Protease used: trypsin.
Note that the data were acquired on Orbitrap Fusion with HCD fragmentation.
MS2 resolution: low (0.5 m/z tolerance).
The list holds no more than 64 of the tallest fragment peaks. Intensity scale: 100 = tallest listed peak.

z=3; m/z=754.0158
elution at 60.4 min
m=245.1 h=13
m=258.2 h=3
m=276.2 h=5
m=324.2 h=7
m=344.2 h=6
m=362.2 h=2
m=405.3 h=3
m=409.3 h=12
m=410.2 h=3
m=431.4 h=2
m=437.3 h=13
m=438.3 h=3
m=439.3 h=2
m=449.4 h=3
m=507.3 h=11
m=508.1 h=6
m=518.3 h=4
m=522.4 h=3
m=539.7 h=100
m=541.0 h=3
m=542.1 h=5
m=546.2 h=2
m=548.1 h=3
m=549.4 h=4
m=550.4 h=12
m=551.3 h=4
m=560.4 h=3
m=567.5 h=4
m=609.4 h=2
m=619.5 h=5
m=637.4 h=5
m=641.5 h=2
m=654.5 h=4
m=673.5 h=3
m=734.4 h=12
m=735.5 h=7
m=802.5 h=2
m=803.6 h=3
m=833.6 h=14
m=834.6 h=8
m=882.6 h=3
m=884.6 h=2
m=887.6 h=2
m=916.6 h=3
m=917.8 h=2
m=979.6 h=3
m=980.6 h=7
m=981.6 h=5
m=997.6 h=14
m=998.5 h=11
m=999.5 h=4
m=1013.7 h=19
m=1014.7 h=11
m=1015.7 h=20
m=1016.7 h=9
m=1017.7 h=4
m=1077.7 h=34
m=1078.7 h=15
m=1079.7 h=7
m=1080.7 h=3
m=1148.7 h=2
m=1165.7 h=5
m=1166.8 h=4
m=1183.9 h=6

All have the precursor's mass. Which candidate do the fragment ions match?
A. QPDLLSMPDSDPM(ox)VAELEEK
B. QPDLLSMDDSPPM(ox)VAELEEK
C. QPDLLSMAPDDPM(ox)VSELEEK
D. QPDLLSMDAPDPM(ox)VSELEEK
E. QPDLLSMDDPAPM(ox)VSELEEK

Answer: E
b and y ions that find a matching peak: 11 for A, 10 for B, 14 for C, 14 for D and 16 for E.

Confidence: confident, 99%
Peak assignments: y3 405.3 | b4-NH3 437.3 | b4-NH3 iso1 438.3 | y9 2+ 539.7 | b5-NH3 550.4 | b5-NH3 iso1 551.3 | b5 567.5 | b6 654.5 | y6 734.4 | y6 iso1 735.5 | y7 833.6 | y7 iso1 834.6 | b8-H2O 882.6 | y8 980.6 | y8 iso1 981.6 | b9-H2O 997.6 | b9 1015.7 | b9 iso1 1016.7 | y9 1077.7 | y9 iso1 1078.7 | y10 1148.7